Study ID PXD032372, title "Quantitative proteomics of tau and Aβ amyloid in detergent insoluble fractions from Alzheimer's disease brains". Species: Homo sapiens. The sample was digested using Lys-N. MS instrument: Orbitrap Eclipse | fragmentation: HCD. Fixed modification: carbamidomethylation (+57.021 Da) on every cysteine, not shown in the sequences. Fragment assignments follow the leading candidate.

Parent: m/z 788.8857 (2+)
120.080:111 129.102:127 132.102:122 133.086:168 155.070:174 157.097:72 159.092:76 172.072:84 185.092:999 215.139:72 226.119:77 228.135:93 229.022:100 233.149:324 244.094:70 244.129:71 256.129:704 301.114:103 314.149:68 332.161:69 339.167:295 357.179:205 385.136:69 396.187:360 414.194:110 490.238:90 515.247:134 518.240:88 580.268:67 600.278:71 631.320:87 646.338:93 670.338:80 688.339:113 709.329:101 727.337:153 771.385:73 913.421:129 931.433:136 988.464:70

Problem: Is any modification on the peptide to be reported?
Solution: Yes, as follows: acetylation on the N-terminus.

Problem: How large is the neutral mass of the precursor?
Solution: Evaluating 2 × (m/z − 1.00728) gives 1575.757 Da.

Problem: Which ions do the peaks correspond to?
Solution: 132.102 -> y_1; 233.149 -> y_2; 646.338 -> y_6; 185.092 -> b_2; 256.129 -> b_3; 357.179 -> b_4; 414.194 -> b_5; 931.433 -> b_9; 215.139 -> y_2-H2O; 515.247 -> y_5-H2O; 339.167 -> b_4-H2O; 396.187 -> b_5-H2O; 580.268 -> b_7-H2O; 727.337 -> b_8-H2O; 913.421 -> b_9-H2O; 157.097 -> a_2; 228.135 -> a_3; 172.072 -> internal-GN; 226.119 -> internal-AAT-H2O; 244.094 -> internal-NE; 244.129 -> internal-AAT; 301.114 -> internal-GNE; 314.149 -> internal-PSF-H2O; 332.161 -> internal-PSF; 518.240 -> internal-PSFW; 631.320 -> internal-PSFWL; 120.080 -> imm F; 159.092 -> imm W

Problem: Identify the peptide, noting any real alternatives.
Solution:
1. [Acetyl]-AAATGPSFWLGNETL [99%]